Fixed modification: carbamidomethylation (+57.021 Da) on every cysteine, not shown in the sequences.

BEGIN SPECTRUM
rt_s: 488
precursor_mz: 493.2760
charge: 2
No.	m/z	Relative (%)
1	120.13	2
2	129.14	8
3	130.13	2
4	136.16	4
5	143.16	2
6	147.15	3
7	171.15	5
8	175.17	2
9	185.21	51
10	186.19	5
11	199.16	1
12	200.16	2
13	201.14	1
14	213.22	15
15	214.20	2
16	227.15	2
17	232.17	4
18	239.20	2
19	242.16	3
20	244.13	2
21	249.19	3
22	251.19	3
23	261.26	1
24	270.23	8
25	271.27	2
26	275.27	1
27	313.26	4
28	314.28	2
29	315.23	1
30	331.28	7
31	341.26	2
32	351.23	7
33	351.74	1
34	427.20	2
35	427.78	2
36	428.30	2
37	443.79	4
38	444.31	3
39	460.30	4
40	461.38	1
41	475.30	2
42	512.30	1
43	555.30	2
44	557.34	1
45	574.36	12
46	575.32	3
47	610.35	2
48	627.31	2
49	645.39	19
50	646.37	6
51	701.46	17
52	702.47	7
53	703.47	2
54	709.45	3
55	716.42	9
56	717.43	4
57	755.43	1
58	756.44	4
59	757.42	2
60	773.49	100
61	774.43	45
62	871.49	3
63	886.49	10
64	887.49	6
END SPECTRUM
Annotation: 175.17 -> y1 | 185.21 -> a2 | 213.22 -> b2 | 232.17 -> y2 | 242.16 -> a3 | 270.23 -> b3 | 331.28 -> y3 | 443.79 -> y9 2+ | 460.30 -> y4 | 461.38 -> y4 M+1 | 574.36 -> y5 | 575.32 -> y5 M+1 | 645.39 -> y6 | 646.37 -> y6 M+1 | 716.42 -> y7 | 717.43 -> y7 M+1 | 756.44 -> y8-NH3 | 757.42 -> y8-NH3 M+1 | 773.49 -> y8 | 774.43 -> y8 M+1 | 886.49 -> y9 | 887.49 -> y9 M+1
Shortlist:
* VLGAANEVGR (confidence 0.99)
Modifications: none
Monoisotopic mass: 984.5352 Da
Intensity explained: 72%
Species: Nitrosopumilus maritimus
Observed mass: 984.537 Da

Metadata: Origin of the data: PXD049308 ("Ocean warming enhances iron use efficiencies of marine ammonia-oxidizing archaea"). Species of origin: Nitrosopumilus maritimus SCM1. Sample conditions: strain: SCM1; material: whole cells; medium: trace metal clean medium with 1 mM ammonia. Protease used: trypsin. Instrument | Orbitrap Fusion. Low-resolution MS/MS; allow 0.5 m/z on fragment masses.